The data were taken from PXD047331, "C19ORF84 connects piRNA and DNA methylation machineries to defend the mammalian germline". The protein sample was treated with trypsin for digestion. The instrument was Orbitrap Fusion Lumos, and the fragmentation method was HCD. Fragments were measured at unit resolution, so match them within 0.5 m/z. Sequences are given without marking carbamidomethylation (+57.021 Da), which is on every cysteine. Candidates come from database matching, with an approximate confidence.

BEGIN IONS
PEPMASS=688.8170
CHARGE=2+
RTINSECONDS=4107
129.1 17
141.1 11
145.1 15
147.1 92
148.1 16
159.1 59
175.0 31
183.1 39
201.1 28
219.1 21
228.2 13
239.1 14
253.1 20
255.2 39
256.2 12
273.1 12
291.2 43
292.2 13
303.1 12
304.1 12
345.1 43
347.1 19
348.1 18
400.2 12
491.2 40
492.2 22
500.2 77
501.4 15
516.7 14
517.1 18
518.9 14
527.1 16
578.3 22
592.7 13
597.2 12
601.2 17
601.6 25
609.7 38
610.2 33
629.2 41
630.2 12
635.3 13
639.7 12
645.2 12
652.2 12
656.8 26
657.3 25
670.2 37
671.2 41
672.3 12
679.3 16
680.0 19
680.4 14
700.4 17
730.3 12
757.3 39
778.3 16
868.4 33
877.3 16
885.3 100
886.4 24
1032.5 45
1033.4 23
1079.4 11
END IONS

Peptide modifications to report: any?
Yes - oxidation on M4.

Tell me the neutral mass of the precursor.
1375.619 Da, calculated as (m/z − 1.00728) × 2.

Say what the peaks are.
m/z 175.0: y1 +R
m/z 304.1: y2 +E
m/z 500.2: y4 +PV
m/z 629.2: y5 +E
m/z 757.3: y6 +Q
m/z 885.3: y7 +Q
m/z 1032.5: y8 +M(ox)
m/z 516.7: y8^2
m/z 609.7: y9^2 +W
m/z 345.1: b3 +SAW
m/z 877.3: b7
m/z 730.3: b6-18
m/z 680.0: prec-18^2
m/z 159.1: immonium W
m/z 501.4: y4 isotope
m/z 630.2: y5 isotope
m/z 886.4: y7 isotope
m/z 1033.4: y8 isotope

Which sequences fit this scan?
SAWM(ox)QQEPVER (confidence 99%)

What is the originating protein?
Ribosome biogenesis protein BOP1 (Bop1, P97452), residues 314 to 324.

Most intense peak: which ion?
m/z 885.3 is identified as y7, representing the last 7 residues (QQEPVER), charge 1+.

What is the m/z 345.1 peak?
The ion observed at m/z 345.1 is b3. It represents the first 3 residues (SAW), charge 1+.